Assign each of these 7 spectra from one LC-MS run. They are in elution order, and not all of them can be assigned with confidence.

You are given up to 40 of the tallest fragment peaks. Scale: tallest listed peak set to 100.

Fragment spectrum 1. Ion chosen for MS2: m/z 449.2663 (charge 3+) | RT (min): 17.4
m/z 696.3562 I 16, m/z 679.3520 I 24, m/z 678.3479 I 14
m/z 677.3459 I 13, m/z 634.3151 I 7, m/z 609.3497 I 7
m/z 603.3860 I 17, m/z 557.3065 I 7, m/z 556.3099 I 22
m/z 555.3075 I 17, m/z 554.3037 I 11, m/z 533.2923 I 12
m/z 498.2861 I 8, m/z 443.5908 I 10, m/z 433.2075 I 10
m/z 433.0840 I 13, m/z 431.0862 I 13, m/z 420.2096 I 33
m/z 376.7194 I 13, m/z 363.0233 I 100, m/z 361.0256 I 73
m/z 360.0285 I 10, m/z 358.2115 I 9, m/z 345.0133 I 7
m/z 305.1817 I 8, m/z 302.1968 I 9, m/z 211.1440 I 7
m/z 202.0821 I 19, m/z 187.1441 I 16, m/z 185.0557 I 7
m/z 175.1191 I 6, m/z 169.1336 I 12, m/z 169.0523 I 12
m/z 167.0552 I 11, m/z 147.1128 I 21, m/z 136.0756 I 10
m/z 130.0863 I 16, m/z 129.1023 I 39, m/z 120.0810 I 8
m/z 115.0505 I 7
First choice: KDEKK(gg)PLFVK (prob. 40%); KDEK(gg)KPLFVK (prob. 30%); K(gg)DEKKPLFVK (prob. 20%)
Peaks accounted for under the best match: [(120.0810, "F immonium"), (129.1023, "y1-H2O"), (130.0863, "y1-NH3"), (147.1128, "y1"), (302.1968, "y5^2"), (443.5908, "prec-NH3^3"), (603.3860, "y5"), (609.3497, "y9^2")]

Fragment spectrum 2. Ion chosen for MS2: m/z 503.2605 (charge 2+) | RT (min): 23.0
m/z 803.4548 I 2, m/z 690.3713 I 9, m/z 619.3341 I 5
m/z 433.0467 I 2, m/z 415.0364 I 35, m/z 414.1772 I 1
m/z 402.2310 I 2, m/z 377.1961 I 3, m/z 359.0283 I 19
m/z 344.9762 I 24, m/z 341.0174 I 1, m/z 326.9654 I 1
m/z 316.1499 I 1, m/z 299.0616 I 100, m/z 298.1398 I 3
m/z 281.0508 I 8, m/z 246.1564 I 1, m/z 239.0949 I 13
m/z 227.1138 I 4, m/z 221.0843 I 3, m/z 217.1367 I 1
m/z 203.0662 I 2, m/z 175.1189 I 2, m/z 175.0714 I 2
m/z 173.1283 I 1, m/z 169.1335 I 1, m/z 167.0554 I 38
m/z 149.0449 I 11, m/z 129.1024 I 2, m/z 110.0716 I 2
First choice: DSLAK(gg)MAR (prob. 90%)
Peaks accounted for: [(175.0714, "a2"), (175.1189, "y1"), (203.0662, "b2"), (246.1564, "y2"), (298.1398, "b3-H2O"), (316.1499, "b3"), (377.1961, "y3"), (402.2310, "y6^2"), (619.3341, "y4"), (690.3713, "y5"), (803.4548, "y6")]

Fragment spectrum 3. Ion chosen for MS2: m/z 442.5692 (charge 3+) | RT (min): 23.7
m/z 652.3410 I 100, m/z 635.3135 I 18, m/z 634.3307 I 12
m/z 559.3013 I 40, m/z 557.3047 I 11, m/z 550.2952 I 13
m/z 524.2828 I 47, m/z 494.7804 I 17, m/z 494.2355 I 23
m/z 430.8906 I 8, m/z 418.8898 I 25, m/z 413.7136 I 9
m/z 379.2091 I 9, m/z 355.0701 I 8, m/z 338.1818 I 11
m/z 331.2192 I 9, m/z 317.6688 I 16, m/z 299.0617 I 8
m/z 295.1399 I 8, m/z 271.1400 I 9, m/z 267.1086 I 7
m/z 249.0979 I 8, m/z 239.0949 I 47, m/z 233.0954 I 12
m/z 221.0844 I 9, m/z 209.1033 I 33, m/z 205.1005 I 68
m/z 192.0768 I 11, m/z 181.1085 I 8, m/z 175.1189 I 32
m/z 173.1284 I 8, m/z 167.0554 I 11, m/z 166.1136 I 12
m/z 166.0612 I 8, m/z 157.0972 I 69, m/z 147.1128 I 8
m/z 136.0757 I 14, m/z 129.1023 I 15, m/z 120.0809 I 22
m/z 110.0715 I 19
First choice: AHETLTNLDRR (prob. 90%)
Peaks accounted for: [(110.0715, "H immonium"), (166.1136, "y2^2"), (175.1189, "y1"), (181.1085, "a2"), (209.1033, "b2"), (331.2192, "y2"), (418.8898, "y10^3"), (494.7804, "y8^2"), (550.2952, "y9-H2O^2"), (559.3013, "y9^2"), (635.3135, "b6-H2O")]

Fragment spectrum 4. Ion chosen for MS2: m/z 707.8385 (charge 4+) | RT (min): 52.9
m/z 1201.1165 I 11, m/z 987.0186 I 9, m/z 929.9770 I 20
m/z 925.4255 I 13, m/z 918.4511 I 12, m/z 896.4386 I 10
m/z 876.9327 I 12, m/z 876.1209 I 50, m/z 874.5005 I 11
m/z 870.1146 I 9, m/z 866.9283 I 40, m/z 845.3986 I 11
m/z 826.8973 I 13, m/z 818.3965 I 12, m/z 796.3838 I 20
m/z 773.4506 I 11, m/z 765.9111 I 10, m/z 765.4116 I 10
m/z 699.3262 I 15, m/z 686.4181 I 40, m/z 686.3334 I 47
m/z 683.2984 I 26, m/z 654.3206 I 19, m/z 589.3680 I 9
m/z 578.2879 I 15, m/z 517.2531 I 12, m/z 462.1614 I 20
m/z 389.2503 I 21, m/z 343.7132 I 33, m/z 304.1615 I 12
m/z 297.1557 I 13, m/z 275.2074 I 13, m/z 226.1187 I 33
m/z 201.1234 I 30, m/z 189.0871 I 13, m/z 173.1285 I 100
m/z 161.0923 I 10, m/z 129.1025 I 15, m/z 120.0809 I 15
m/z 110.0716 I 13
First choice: TSGQTSTFGAGTPSSFGNAVKPNEDDKK (prob. 60%); other (prob. 40%)
Peaks accounted for: [(120.0809, "F immonium"), (129.1025, "y1-H2O"), (161.0923, "a2"), (189.0871, "b2"), (275.2074, "y2"), (578.2879, "y16^3"), (818.3965, "y15^2"), (845.3986, "y7"), (866.9283, "y16^2")]

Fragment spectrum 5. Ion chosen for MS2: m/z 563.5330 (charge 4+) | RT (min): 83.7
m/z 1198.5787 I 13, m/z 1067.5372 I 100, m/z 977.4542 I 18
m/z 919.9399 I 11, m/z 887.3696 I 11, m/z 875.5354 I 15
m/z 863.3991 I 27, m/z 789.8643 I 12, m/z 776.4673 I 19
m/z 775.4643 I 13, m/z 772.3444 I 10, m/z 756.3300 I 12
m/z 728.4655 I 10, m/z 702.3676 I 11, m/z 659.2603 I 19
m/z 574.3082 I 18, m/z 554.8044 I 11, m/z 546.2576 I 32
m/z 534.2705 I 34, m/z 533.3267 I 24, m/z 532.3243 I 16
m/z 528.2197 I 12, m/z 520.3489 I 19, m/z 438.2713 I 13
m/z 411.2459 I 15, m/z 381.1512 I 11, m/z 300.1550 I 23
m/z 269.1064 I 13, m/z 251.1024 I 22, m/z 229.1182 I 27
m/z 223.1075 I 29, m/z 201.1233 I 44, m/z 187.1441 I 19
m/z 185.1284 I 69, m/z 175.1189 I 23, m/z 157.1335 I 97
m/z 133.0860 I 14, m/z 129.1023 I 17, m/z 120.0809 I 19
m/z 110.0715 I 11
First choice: IALDIFNEHMPGPNQYHVR (prob. 99%)
Peaks accounted for: [(110.0715, "H immonium"), (120.0809, "F immonium"), (157.1335, "a2"), (175.1189, "y1"), (185.1284, "b2"), (201.1233, "internal LD-CO"), (229.1182, "internal LD"), (269.1064, "internal HM"), (300.1550, "internal ALD"), (381.1512, "internal NEH"), (411.2459, "y3"), (528.2197, "internal FNEH"), (534.2705, "y9^2"), (574.3082, "y4"), (702.3676, "y5"), (789.8643, "y13^2"), (863.3991, "y14^2"), (919.9399, "y15^2"), (977.4542, "y16^2"), (1067.5372, "y9"), (1198.5787, "y10")]

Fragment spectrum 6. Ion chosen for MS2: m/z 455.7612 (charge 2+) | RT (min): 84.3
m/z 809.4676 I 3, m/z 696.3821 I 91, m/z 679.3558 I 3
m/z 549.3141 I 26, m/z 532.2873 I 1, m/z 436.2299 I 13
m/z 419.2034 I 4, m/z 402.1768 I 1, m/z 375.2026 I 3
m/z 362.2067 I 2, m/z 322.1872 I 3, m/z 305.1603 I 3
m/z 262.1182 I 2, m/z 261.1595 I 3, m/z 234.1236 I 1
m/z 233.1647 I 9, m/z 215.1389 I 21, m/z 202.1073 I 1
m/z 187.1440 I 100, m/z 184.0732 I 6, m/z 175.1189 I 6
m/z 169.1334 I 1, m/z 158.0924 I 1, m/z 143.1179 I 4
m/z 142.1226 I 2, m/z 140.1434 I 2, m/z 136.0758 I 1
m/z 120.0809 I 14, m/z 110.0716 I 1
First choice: TLFLNFR (prob. 99%)
Peaks accounted for: [(120.0809, "F immonium"), (158.0924, "y1-NH3"), (175.1189, "y1"), (187.1440, "a2"), (215.1389, "b2"), (233.1647, "internal LF-CO"), (234.1236, "internal NF-CO"), (261.1595, "internal LF"), (262.1182, "internal NF"), (305.1603, "y2-NH3"), (322.1872, "y2"), (362.2067, "b3"), (375.2026, "internal FLN"), (419.2034, "y3-NH3"), (436.2299, "y3"), (532.2873, "y4-NH3"), (549.3141, "y4"), (679.3558, "y5-NH3"), (696.3821, "y5"), (809.4676, "y6")]

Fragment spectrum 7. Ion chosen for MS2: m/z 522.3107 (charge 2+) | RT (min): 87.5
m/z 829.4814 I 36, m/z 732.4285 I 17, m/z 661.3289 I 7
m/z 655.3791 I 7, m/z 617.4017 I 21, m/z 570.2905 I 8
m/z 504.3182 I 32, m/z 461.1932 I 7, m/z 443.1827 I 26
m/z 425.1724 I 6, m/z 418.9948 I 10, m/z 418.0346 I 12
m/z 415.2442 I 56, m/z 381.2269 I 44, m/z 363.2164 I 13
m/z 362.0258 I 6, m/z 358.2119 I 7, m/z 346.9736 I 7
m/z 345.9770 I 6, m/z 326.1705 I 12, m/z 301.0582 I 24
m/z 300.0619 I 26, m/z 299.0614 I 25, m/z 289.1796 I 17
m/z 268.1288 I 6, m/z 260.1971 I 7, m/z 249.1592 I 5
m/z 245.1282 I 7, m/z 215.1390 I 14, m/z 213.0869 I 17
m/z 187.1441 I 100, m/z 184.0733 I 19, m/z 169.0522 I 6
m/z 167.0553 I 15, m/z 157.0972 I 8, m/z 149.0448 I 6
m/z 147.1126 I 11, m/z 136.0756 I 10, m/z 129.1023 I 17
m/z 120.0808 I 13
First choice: TLPDLPFLK (prob. 99%)
Peaks accounted for: [(120.0808, "F immonium"), (129.1023, "y1-H2O"), (147.1126, "y1"), (187.1441, "a2"), (213.0869, "internal PD"), (215.1390, "b2"), (245.1282, "internal PF"), (260.1971, "y2"), (326.1705, "internal LPD"), (358.2119, "internal LPF"), (415.2442, "y7^2"), (504.3182, "y4"), (570.2905, "internal PDLPF"), (617.4017, "y5"), (732.4285, "y6"), (829.4814, "y7")]

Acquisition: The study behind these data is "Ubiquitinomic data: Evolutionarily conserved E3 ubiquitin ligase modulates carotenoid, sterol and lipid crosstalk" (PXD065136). Source organism: Phaffia rhodozyma. The study asks how the E3 ubiquitin ligase PTR1 regulates carotenoid, sterol and lipid metabolism in the astaxanthin-producing yeast Xanthophyllomyces dendrorhous. Ubiquitinated peptides from wild-type strain CBS 6938 cells were compared with those from a PTR1-disrupted mutant. Conditions of this sample: strain: CBS 6938; genotype: wild type; material: cells; time: 12 h culture; extract: K-ε-GG ubiquitin remnant peptide enrichment. Proteins were digested with trypsin. Instrument: Q Exactive HF-X (fragmentation by HCD).